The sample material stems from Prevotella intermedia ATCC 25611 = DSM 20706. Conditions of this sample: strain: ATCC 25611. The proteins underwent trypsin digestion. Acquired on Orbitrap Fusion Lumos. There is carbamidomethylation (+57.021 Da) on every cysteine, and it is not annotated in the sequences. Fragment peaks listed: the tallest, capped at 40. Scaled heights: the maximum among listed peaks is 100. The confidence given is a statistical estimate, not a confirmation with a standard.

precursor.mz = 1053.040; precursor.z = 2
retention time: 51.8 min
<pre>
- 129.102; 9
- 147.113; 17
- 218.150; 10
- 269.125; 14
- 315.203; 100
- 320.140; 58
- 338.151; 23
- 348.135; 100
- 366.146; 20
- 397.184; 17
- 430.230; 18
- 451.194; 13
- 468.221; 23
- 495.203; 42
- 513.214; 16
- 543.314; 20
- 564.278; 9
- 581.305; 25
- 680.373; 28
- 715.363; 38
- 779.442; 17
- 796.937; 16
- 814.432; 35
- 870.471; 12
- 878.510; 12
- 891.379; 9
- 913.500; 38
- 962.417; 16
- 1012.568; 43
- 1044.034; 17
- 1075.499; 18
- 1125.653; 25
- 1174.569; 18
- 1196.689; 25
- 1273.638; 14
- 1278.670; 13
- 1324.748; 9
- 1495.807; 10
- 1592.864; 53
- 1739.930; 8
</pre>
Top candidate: W(ox)YFPGNQAIVVVGDIDPAK
How sure: moderate, 75%
Competing matches: other - very low, 25%
Observed mass: 2104.065 Da
What each peak is:
* 315.20 = y3
* 348.14 = b2-H2O
* 1592.86 = y16
* 1012.57 = y10
* 495.20 = b3-H2O
* 715.36 = y7
* 913.50 = y9
* 814.43 = y8
* 1125.65 = y11
* 581.31 = internal PGNQAI
* 1196.69 = y12
* 338.15 = a2
* 468.22 = internal PGNQA
* 366.15 = b2
* 543.31 = y5
* 1075.50 = b9-H2O
* 430.23 = y4
* 1174.57 = b10-H2O
* 397.18 = internal PGNQ
* 1044.03 = precursor-H2O++
* 147.11 = y1
* 513.21 = b3
* 796.94 = y16++
* 962.42 = b8-H2O
* 269.13 = internal PGN
* 1273.64 = b11-H2O
* 870.47 = y17++
* 218.15 = y2
* 1495.81 = y15
* 1324.75 = y13
* 891.38 = b7-H2O
* 129.10 = y1-H2O
* 1739.93 = y17